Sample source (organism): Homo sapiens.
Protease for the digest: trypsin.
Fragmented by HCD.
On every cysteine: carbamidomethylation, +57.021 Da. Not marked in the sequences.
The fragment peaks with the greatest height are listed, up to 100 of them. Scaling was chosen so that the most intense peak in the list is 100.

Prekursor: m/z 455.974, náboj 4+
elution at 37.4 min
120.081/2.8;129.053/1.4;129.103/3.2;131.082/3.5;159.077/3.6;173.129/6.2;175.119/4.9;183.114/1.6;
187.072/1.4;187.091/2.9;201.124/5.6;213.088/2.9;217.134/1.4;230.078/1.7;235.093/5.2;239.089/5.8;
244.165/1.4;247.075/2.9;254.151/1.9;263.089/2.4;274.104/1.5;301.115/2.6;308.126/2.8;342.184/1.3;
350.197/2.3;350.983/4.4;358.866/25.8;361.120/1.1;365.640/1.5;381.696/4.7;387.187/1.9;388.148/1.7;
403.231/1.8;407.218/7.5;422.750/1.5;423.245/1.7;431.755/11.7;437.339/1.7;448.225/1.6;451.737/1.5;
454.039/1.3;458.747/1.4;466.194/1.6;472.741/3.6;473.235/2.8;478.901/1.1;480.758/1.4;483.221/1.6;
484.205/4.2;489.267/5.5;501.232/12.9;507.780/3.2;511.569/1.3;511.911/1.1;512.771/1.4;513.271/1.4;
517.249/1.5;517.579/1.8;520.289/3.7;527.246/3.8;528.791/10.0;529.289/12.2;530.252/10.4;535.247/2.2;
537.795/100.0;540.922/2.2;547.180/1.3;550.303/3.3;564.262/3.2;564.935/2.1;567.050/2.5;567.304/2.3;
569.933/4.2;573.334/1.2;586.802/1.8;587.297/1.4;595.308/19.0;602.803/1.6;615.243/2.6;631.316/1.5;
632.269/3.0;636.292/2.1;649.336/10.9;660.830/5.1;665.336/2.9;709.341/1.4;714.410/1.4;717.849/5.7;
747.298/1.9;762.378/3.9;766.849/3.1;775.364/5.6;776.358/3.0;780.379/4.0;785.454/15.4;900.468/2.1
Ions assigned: F immonium (120.081), internal-SA-CO (131.082), internal-SA (159.077), a2+ (173.129), y1+ (175.119), b2-H2O+ (183.114), internal-AD (187.072), b2+ (201.124), internal-DP (213.088), internal-DN (230.078), y3++ (244.165), internal-MD (247.075), b3-H2O+ (254.151), internal-SAD (274.104), internal-ADN (301.115), y8+++ (358.866), internal-DNM (361.120), b4+ (387.187), internal-SADN (388.148), y6-H2O++ (422.750), y6-NH3++ (423.245), y6++ (431.755), a5+ (473.235), y11+++ (478.901), y7-NH3++ (480.758), b5-H2O+ (483.221), b5-NH3+ (484.205), y7++ (489.267), b5+ (501.232), y12+++ (517.249), y12+++ isotope (517.579), y8-H2O++ (528.791), y8-H2O++ isotope (529.289), y8++ (537.795), y13+++ (540.922), y14+++ (569.933), y9++ (595.308), b6-NH3+ (615.243), b6+ (632.269), y10++ (660.830), y11-NH3++ (709.341), y11++ (717.849), b7+ (747.298), y12-NH3++ (766.849), y12++ (775.364)
Possible identities: {"LSADNMDPDFVERRR": "almost certain, 99%"}
Theoretical neutral mass: 1819.8635 Da
Share of listed intensity explained: 65%
Cleavages seen: 11 of 14
Source protein: Sorting nexin-4 (SNX4, O95219)
Organism: Homo sapiens
Measured neutral mass: 1819.867 Da
Stretches of unproven order: F10-E12